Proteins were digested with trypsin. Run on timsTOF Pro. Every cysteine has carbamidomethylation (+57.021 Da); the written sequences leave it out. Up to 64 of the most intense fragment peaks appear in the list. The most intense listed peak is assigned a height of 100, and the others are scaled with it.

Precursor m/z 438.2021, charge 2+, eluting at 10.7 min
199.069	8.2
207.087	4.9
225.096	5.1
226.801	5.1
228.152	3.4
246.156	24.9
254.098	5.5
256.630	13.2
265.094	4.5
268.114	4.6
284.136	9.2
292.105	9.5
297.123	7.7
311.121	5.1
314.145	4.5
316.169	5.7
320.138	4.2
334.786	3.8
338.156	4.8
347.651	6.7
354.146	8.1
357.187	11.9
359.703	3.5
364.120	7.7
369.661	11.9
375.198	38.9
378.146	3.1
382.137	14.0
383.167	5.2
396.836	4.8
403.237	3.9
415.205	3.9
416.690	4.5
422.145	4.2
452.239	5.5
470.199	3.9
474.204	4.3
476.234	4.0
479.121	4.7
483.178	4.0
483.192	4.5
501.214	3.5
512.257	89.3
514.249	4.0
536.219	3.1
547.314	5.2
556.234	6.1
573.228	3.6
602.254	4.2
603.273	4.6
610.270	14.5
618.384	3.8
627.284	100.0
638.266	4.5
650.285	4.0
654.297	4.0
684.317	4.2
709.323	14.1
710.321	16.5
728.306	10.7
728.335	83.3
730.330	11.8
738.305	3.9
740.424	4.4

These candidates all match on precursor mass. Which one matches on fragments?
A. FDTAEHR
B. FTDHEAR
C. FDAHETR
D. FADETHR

B

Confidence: 99%
Ion assignments: 246.156 y(2) | 375.198 y(3) | 512.257 y(4) | 256.630 y(4) 2+ | 627.284 y(5) | 314.145 y(5) 2+ | 728.335 y(6) | 501.214 b(4) | 357.187 y(3)-H2O | 710.321 y(6)-H2O | 382.137 int(DHE)